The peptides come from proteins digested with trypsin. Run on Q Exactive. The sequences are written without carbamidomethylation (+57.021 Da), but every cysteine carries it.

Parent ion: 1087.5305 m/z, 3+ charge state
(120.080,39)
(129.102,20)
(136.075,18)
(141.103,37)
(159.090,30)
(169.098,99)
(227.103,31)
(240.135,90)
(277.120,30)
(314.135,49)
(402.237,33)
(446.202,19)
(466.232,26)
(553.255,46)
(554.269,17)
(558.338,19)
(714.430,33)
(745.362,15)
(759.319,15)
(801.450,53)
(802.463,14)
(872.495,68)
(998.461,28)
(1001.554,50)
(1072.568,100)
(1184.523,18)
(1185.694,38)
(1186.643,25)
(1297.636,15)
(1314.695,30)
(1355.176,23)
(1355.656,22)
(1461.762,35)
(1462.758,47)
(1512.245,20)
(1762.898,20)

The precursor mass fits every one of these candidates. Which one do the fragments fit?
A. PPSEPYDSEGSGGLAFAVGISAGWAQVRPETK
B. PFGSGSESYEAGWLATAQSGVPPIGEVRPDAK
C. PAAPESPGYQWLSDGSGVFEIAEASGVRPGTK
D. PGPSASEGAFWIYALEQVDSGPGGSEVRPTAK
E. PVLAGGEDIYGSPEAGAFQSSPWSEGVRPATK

C fits best. Matching b and y ions: 0 for A, 1 for B, 16 for C, 1 for D and 1 for E.

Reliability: 0.99
Annotation:
402.237  y4
558.338  y5
714.430  y7
801.450  y8
872.495  y9
1001.554  y10
1072.568  y11
1314.695  y13
1461.762  y14
169.098  b2
240.135  b3
466.232  b5
553.255  b6
998.461  b10
1184.523  b11
1297.636  b12
129.102  y1-H2O
141.103  a2
227.103  internal-PE
277.120  internal-FE
314.135  internal-PES
446.202  internal-PGYQ
120.080  imm F
136.075  imm Y
159.090  imm W
1462.758  y14+i